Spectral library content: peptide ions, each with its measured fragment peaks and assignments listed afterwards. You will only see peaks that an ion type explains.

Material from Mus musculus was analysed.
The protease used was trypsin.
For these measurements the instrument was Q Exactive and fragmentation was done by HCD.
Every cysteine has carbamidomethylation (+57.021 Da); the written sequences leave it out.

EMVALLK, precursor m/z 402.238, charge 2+
```
• (102.055;5) (a1)
• (104.053;6) (immonium M)
• (129.102;40) (y1-H2O)
• (130.086;29) (y1-NH3)
• (143.117;8) (int(VA-CO))
• (147.113;59) (y1)
• (157.133;9) (int(AL-CO))
• (171.113;17) (int(VA))
• (185.128;16) (int(AL))
• (199.180;12) (int(LL-CO))
• (203.121;5) (int(MV-CO))
• (227.175;3) (int(LL))
• (231.116;2) (int(MV))
• (233.095;24) (a2)
• (242.186;12) (y2-H2O)
• (243.080;17) (b2-H2O)
• (243.169;2) (y2-NH3)
• (260.197;74) (y2)
• (261.091;7) (b2)
• (272.197;6) (y5^2)
• (284.197;33) (int(VAL))
• (298.212;7) (int(ALL))
• (302.151;3) (int(MVA))
• (342.148;45) (b3-H2O)
• (373.280;40) (y3)
• (397.281;4) (int(VALL))
• (413.185;17) (b4-H2O)
• (444.318;100) (y4)
• (543.386;60) (y5)
```
How sure: very strong, 99%

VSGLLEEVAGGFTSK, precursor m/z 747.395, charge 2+
```
• (120.081;19) (immonium F)
• (129.102;20) (y1-H2O)
• (143.118;19) (int(GL-CO))
• (147.113;13) (y1)
• (159.113;22) (a2)
• (169.097;9) (b2-H2O)
• (171.113;9) (int(GL))
• (187.108;27) (b2)
• (199.181;7) (int(LL-CO))
• (215.139;16) (int(LE-CO))
• (226.118;100) (b3-H2O)
• (227.176;10) (int(LL))
• (234.145;20) (y2)
• (240.134;6) (int(SGL-H2O))
• (243.134;25) (int(LE))
• (244.129;57) (b3)
• (258.145;58) (int(SGL))
• (284.196;11) (int(GLL))
• (329.218;73) (a4)
• (335.193;30) (y3)
• (357.213;35) (b4)
• (371.230;38) (int(SGLL))
• (372.175;11) (int(LEE))
• (442.301;9) (a5)
• (470.296;8) (b5)
• (482.259;23) (y4)
• (539.284;20) (y5)
• (581.326;6) (b6-H2O)
• (596.304;60) (y6)
• (667.340;88) (y7)
• (728.379;7) (b7)
• (766.407;52) (y8)
• (877.435;13) (y9-H2O)
• (895.448;68) (y9)
• (1006.475;15) (y10-H2O)
• (1024.493;96) (y10)
• (1137.578;77) (y11)
• (1307.669;14) (y13)
```
How sure: very strong, 99%